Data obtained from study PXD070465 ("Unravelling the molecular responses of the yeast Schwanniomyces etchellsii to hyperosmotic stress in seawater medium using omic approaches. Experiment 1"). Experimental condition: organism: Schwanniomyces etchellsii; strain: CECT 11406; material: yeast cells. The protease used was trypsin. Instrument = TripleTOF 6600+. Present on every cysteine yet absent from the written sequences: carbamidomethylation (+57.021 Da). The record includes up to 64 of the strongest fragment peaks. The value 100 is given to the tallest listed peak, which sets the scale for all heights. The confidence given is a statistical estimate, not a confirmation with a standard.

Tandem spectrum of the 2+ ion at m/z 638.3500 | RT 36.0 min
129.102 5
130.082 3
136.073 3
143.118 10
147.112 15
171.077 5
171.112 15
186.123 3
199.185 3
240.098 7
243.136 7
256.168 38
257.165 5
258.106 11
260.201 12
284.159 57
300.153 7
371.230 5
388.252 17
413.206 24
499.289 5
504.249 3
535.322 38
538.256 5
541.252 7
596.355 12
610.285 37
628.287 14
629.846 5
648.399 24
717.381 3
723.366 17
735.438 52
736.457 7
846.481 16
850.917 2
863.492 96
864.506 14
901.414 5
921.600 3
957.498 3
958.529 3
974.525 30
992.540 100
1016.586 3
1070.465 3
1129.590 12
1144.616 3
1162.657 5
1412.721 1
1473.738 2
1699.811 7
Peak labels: 147.11 = y1 +K; 260.20 = y2 +L; 388.25 = y3 +Q; 535.32 = y4 +F; 648.40 = y5 +L; 735.44 = y6 +S; 863.49 = y7 +Q; 992.54 = y8 +E; 1162.66 = y10 +GL; 171.08 = b2 +[+42.0106]-AG; 284.16 = b3 +L; 413.21 = b4 +E; 541.25 = b5 +Q; 628.29 = b6 +S; 1129.59 = b10; 129.10 = y1-H2O; 371.23 = y3-NH3; 846.48 = y7-NH3; 974.53 = y8-H2O; 1144.62 = y10-H2O; 610.29 = b6-H2O; 723.37 = b7-H2O; 256.17 = a3; 629.85 = precursor-NH3++; 143.12 = int. GL-CO; 171.11 = int. GL; 240.10 = int. EQ-H2O; 258.11 = int. EQ; 300.15 = int. GLE
Leading candidate: [+42.0106]-AGLEQSLFQLK
Estimated probability: 0.99
Calculated monoisotopic mass: 1274.6871 Da
Precursor error: -1.3 ppm
Intensity explained: 86%
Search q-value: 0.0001